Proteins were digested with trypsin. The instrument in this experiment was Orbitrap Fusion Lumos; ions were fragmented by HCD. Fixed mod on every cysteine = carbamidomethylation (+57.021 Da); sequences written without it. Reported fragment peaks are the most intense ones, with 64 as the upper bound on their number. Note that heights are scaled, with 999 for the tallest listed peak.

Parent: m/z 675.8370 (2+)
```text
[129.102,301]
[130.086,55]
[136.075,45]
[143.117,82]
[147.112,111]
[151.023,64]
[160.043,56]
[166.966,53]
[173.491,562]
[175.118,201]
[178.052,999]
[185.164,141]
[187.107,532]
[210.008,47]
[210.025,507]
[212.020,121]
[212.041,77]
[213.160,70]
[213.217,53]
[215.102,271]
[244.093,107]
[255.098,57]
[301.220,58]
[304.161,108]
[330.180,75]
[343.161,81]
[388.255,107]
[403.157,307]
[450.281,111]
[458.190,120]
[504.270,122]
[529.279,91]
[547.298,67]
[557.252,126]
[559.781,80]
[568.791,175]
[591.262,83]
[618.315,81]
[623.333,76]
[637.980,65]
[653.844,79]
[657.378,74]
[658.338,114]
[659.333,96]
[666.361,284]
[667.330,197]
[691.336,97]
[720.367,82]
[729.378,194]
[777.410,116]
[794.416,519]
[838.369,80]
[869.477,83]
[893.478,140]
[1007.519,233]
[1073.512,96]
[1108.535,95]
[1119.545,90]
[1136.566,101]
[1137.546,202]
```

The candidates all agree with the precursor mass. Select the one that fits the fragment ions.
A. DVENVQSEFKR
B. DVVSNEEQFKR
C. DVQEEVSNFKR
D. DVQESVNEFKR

The answer is A. Matched b and y fragment ions: 13 for A, 6 for B, 7 for C and 7 for D.

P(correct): 99%
What each peak is: y1 +R 175.118 | y3 +FK 450.281 | y5 +SE 666.361 | y6 +Q 794.416 | y7 +V 893.478 | y8 +N 1007.519 | y8^2+ 504.270 | y9 +E 1136.566 | y9^2+ 568.791 | y10^2+ +V 618.315 | b2 +DV 215.102 | b4 +EN 458.190 | b5 +V 557.252 | y9-17 1119.545 | y9-18^2+ 559.781 | a2 187.107 | p-17^2+ 667.330 | internal VEN 343.161